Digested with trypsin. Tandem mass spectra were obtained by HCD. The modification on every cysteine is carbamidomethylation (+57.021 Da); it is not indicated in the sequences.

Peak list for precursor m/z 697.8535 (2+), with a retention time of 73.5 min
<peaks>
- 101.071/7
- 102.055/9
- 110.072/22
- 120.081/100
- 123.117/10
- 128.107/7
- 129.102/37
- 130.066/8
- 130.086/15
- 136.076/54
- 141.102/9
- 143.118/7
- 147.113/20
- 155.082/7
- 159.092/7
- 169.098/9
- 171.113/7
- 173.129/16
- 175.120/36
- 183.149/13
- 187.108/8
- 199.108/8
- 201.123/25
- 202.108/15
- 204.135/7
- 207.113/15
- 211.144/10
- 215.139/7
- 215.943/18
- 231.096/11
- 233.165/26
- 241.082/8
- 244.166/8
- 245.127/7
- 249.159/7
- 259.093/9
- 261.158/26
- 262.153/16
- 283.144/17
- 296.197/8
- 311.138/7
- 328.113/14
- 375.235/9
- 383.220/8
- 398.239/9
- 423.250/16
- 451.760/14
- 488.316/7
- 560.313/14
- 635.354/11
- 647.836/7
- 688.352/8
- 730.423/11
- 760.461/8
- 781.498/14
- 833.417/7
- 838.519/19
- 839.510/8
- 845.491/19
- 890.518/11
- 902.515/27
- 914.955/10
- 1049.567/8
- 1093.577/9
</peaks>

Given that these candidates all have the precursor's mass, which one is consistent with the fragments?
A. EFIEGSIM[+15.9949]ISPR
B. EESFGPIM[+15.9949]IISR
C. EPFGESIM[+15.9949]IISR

Answer: B (EESFGPIM[+15.9949]IISR).

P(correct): 99%
Matched peaks: 120.08 = immonium F; 175.12 = y1; 902.52 = y8; 838.52 = y8-CH4SO; 845.49 = y7; 262.15 = y2; 423.25 = y7 2+; 451.76 = y8 2+; 328.11 = b3-H2O; 781.50 = y7-CH4SO; 730.42 = y6-H2O; 231.10 = a2; 635.35 = y5; 375.24 = y3; 102.06 = a1; 259.09 = b2; 241.08 = b2-H2O; 488.32 = y4; 245.13 = y2-NH3